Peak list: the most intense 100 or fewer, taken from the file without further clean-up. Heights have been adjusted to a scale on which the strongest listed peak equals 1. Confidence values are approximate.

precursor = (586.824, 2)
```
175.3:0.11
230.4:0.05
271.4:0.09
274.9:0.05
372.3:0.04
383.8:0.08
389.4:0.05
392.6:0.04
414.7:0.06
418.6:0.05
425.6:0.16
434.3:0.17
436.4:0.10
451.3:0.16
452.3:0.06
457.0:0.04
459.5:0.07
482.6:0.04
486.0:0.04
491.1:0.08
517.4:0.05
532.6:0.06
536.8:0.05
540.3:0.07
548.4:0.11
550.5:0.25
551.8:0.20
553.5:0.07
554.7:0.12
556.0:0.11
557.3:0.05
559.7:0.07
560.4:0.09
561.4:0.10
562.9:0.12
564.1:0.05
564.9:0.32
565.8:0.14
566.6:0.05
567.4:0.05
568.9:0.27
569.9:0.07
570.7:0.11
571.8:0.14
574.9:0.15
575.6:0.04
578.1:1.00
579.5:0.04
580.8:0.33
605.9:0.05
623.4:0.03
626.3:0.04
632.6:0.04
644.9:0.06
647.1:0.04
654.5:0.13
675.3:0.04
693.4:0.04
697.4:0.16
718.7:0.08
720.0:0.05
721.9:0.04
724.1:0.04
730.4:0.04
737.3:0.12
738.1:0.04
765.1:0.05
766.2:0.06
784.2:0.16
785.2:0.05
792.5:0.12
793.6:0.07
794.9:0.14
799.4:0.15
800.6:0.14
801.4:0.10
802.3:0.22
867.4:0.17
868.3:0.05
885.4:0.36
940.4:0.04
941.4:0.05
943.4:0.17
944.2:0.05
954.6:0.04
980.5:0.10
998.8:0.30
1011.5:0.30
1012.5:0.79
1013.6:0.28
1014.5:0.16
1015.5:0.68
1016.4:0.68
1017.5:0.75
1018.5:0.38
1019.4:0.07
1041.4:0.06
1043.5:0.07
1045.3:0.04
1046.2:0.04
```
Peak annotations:
| m/z | ion |
|---|---|
| 175.3 | y1 |
| 372.3 | y3-NH3 |
| 389.4 | y3 |
| 436.4 | b1 |
| 550.5 | b2 |
| 578.1 | p-H2O²⁺ |
| 623.4 | y5 |
| 697.4 | b3 |
| 737.3 | y6 |
| 738.1 | y6 13C |
| 867.4 | b5-H2O |
| 885.4 | b5 |
| 980.5 | b6-H2O |
| 998.8 | b6 |
First choice: [+304.2071]-MNFSTLR
Confidence in the match: probable
PTMs: a TMTpro tag on the N-terminus | Formula: C45[13C]7H86N12[15N]2O14S | Intensity explained: 21% | Backbone bonds with an ion: 6 of 6 | Protein match: Proteasome maturation protein (POMP, Q9Y244) | Location: 62-68 | Protein's organism: Homo sapiens | Observed mass: 1171.633 Da

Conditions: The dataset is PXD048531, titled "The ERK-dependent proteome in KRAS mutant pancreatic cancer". organism=Homo sapiens. Sample details: material: cultured cells; health: pancreatic ductal adenocarcinoma (KRAS mutant); extract: total peptides (global proteome); multiplexed conditions: SCH772984 1 uM vs vehicle (DMSO), 1 h and 24 h; fraction: 15. The digesting enzyme was trypsin. Setup: Orbitrap Fusion Lumos, CID. Fragment tolerance: 0.5 m/z.